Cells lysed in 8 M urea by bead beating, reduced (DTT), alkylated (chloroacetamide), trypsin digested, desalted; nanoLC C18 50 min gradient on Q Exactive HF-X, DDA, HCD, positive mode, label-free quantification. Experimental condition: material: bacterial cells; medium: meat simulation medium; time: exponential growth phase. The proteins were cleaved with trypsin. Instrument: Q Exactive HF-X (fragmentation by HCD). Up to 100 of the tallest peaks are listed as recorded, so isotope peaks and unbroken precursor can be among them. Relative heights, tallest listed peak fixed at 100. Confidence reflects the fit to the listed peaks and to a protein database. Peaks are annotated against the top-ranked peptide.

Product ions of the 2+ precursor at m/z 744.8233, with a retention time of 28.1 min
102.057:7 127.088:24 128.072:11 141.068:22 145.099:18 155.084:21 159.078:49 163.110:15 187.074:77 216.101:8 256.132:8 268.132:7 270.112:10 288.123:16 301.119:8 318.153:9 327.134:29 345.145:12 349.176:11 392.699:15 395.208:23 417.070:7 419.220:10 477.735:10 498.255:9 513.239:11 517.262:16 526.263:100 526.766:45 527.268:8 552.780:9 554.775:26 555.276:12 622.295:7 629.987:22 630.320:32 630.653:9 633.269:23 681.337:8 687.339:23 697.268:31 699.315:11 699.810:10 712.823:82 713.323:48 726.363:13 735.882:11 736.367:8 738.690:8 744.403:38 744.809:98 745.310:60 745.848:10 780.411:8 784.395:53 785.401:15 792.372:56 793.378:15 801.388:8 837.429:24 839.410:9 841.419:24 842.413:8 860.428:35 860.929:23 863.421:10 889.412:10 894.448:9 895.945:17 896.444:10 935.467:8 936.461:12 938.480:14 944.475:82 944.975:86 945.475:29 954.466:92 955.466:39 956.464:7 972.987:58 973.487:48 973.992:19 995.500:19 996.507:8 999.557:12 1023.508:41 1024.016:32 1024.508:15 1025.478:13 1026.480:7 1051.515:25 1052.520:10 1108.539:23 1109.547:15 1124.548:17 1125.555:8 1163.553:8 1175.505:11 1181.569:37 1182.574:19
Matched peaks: y3+ = 395.208 | b5+ = 697.268 | parent++ = 744.809 | parent++ iso1 = 745.310 | y7+ = 792.372 | y7+ iso1 = 793.378
Possible identities:
1. M[Oxidation]RYDDPQGDYGR [0.60]